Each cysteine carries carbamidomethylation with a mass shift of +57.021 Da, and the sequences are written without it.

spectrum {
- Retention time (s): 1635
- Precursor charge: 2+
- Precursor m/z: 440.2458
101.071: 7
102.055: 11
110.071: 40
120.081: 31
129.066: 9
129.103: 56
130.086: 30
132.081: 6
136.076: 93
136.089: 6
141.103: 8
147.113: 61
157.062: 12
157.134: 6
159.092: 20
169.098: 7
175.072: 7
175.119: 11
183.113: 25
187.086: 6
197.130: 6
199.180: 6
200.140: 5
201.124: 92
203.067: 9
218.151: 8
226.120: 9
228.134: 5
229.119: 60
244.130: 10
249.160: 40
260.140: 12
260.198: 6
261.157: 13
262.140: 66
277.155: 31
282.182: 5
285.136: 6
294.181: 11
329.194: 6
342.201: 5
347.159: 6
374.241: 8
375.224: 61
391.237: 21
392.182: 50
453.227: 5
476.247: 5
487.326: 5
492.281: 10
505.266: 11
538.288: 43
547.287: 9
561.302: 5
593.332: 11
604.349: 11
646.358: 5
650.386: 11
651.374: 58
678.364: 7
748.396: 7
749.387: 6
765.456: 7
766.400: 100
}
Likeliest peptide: IDLYLDK
Conf.: 35%
Alternatives: IDLYIDK, probability 30%; LDIYIDK, probability 30%
Peak assignments, assuming the first:
m/z 147.113: y1
m/z 262.140: y2
m/z 375.224: y3
m/z 538.288: y4
m/z 651.374: y5
m/z 766.400: y6
m/z 229.119: b2
m/z 342.201: b3
m/z 505.266: b4
m/z 129.103: y1-H2O
m/z 130.086: y1-NH3
m/z 244.130: y2-H2O
m/z 748.396: y6-H2O
m/z 201.124: a2
m/z 249.160: internal LY-CO
m/z 277.155: internal LY
m/z 392.182: internal DLY
m/z 136.076: imm Y
Further peaks fit a co-eluting peptide: FKDGIIVAVDSR [z=3] - y1 175.119, y4 476.247, y5 547.287, b5 561.302, y6 646.358

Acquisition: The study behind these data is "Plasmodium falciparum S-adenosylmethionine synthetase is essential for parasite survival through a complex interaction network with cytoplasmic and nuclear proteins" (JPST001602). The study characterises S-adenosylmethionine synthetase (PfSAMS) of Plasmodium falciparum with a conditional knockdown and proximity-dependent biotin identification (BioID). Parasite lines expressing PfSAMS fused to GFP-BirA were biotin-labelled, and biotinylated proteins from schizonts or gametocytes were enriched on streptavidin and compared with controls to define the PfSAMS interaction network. Conditions of this sample: organism: Plasmodium falciparum; strain: NF54; extract: streptavidin pull-down of biotinylated proteins; method: nanoLC-MS/MS Orbitrap Exploris 480 DDA positive mode. For digestion, trypsin was used. Fragmented by HCD.